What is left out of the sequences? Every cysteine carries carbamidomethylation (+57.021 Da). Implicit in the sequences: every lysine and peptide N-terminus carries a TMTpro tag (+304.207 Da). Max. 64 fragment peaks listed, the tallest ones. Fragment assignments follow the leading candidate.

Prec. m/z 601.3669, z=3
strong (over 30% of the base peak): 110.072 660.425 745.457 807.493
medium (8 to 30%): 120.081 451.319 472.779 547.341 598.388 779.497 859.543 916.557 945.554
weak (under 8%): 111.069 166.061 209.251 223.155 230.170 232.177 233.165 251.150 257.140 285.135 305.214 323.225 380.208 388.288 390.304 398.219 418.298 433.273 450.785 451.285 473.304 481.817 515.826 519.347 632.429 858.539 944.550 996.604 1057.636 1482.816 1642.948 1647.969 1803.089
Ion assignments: 451.319 [y1 +K], 598.388 [y2 +F], 745.457 [y3 +F], 858.539 [y4 +L], 418.298 [b1 +L], 547.341 [b2 +E], 660.425 [b3 +I], 807.493 [b4 +F], 944.550 [b5 +H], 472.779 [b5^2], 1057.636 [b6 +L], 390.304 [a1], 519.347 [a2], 632.429 [a3], 779.497 [a4], 916.557 [a5], 223.155 [HL-CO internal], 251.150 [HL internal], 257.140 [FH-CO internal], 285.135 [FH internal], 398.219 [IFH internal], 110.072 [immonium H], 120.081 [immonium F], 305.214 [intact tag]
Call: LEIFHLFFK (0.99)
Chemical formula: C78[13C]14H138N14[15N]4O18
Mass error: +0.1 ppm
Backbone bonds with an ion: 8 of 8
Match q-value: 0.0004
Organism: Python bivittatus
Measured neutral mass: 1801.079 Da

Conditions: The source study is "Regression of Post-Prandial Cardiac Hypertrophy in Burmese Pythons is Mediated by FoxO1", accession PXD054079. The sample was sourced from Python bivittatus. Conditions of this sample: material: heart ventricle tissue; mixed: pooled feeding timepoints (TMT multiplex). The enzyme used for digestion was trypsin. Source instrument: Q Exactive HF-X. Multiply charged fragments may be listed at their singly charged m/z, since the data were charge-deconvoluted.